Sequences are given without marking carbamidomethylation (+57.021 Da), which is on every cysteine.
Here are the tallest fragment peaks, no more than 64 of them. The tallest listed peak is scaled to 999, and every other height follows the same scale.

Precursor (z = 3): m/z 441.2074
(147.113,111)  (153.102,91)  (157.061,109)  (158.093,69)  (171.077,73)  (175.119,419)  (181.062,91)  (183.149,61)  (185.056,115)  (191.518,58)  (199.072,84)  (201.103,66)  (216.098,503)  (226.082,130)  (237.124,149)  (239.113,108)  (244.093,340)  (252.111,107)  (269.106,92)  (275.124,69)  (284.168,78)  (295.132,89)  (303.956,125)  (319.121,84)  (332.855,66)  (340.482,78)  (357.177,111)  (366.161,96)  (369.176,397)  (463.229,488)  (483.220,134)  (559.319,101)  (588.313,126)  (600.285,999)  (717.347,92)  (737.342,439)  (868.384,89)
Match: NELPMHHNSSR
Certainty: near certain
Theoretical neutral mass: 1320.5993 Da; Matched intensity: 70%; Bond coverage: 7 of 10; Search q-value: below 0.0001; Protein match: Centromere protein C (CENPC, Q03188); Protein's organism: Homo sapiens; Precursor neutral mass: 1320.600 Da; Residues whose order the peaks leave open: N1-E2, N8-S10
Fragment annotation: 175.119 is y1 | 463.229 is y4 | 600.285 is y5 | 737.342 is y6 | 369.176 is y6++ | 868.384 is y7 | 483.220 is y8++ | 244.093 is b2 | 357.177 is b3 | 158.093 is y1-NH3 | 226.082 is b2-H2O | 216.098 is a2 | 252.111 is HN internal | 269.106 is MH internal | 275.124 is HH internal | 366.161 is PMH internal

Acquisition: Sample species: Homo sapiens. The enzyme used for digestion was trypsin. Acquisition was done on Q Exactive HF.